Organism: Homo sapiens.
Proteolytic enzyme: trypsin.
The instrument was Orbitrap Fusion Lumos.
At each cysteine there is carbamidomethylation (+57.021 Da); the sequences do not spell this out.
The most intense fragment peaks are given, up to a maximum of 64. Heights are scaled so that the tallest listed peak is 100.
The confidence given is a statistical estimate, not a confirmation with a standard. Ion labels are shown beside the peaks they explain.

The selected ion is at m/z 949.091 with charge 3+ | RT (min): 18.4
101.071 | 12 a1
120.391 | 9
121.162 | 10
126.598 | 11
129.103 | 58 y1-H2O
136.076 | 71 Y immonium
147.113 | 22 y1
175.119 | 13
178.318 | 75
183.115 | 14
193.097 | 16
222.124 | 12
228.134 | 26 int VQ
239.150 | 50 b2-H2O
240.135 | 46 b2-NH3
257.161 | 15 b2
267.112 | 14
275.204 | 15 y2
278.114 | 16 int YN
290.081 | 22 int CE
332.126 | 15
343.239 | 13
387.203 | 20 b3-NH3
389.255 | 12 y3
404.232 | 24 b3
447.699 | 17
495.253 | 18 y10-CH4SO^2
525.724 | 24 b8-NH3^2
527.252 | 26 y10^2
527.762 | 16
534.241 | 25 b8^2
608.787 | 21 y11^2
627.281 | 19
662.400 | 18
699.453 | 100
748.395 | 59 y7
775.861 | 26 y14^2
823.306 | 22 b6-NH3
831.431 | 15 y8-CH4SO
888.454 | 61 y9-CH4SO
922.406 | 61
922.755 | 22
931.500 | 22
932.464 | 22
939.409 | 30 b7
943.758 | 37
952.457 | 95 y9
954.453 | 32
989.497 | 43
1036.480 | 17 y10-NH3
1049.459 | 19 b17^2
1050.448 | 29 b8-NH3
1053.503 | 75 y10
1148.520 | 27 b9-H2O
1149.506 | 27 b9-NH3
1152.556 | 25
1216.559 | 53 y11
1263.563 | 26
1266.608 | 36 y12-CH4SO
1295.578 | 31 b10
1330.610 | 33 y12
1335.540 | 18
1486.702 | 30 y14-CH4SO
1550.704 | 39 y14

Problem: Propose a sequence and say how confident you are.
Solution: QKFM(+15.99)CEVQVEGYNYTGM(+15.99)GNSTNKK
ID confidence: confident

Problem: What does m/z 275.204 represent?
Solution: m/z 275.204 is y2: the last 2 residues (KK), charge 1+.

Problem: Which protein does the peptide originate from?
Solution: ATP-dependent RNA helicase A (DHX9, Q08211), residues 32 to 55.